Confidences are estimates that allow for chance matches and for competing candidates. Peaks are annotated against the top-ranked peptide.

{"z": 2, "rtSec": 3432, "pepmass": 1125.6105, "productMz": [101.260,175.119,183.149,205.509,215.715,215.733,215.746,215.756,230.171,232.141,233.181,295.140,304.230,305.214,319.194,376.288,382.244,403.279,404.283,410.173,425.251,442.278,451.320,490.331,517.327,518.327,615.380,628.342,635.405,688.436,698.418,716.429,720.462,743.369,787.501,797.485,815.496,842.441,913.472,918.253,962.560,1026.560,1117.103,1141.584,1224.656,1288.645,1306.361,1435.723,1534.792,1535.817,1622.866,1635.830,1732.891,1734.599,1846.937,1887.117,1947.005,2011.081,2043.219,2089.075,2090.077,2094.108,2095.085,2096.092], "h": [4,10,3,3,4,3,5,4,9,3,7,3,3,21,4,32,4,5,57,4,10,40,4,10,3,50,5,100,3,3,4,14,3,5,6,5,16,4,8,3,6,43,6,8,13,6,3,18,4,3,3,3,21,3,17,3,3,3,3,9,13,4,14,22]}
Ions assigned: 175.119 [y1+] | 232.141 [y2+] | 442.278 [y4+] | 628.342 [y6+] | 743.369 [y7+] | 842.441 [y8+] | 913.472 [y9+] | 1026.560 [y10+] | 1141.584 [y11+] | 1288.645 [y12+] | 1435.723 [y13+] | 1534.792 [y14+] | 1635.830 [y15+] | 1732.891 [y16+] | 1846.937 [y17+] | 404.283 [b1+] | 518.327 [b2+] | 615.380 [b3+] | 716.429 [b4+] | 815.496 [b5+] | 962.560 [b6+] | 1224.656 [b8+] | 1622.866 [b12+] | 425.251 [y4-NH3+] | 698.418 [b4-H2O+] | 797.485 [b5-H2O+] | 376.288 [a1+] | 490.331 [a2+] | 688.436 [a4+] | 787.501 [a5+] | 1117.103 [precursor-NH3++] | 410.173 [internal-FFD] | 305.214 [whole tag]
What it could be:
#1 [TMTpro]-VNPTVFFDIAVDGEPLGR: 99%
Theoretical neutral mass: 2249.2017 Da
Precursor error: +2.1 ppm
Share of listed intensity explained: 78%
Protein: Peptidyl-prolyl cis-trans isomerase A (PPIA, P62937)
Residues: 2-19
Species: Homo sapiens
Order taken from the database: G13-E14, P15-L16

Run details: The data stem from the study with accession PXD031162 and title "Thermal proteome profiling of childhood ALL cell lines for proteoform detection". Species: Homo sapiens. Sample conditions: material: cells; health: childhood B cell precursor acute lymphoblastic leukemia; extract: soluble protein after heat treatment; fraction: 56. Protein digestion was performed with trypsin. Setup: Q Exactive HF, HCD.